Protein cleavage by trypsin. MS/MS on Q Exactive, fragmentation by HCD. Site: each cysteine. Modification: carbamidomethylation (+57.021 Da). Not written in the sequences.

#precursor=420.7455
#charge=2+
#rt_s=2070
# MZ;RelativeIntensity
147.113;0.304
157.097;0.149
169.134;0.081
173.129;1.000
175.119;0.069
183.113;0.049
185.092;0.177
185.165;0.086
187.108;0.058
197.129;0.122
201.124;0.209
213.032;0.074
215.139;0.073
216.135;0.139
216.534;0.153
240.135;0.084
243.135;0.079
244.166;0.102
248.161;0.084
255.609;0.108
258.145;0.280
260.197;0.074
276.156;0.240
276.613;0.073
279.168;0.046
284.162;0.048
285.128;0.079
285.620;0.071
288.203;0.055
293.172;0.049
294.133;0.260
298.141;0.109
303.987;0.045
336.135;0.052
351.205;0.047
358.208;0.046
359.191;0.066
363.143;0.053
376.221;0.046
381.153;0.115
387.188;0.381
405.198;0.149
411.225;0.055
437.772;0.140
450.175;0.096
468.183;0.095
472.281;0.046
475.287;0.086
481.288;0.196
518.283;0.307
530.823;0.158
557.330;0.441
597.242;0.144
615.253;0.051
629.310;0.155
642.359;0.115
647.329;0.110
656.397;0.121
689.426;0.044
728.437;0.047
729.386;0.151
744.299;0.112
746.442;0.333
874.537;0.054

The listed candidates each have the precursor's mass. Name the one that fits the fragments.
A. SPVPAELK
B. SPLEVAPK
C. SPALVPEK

A.

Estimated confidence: 0.95
What each peak is: y1 (147.113), a2 (157.097), b2 (185.092), y2 (260.197), y5^2 (279.168), b3 (284.162), y5 (557.330), y6 (656.397)
Another precursor seems to contribute: DQHSFELEEK, charge 3, m/z 421.20; its peaks: y2 (276.156), b3 (381.153), y3 (405.198), b4 (468.183), y4 (518.283), b5 (615.253), y5 (647.329), b6 (744.299)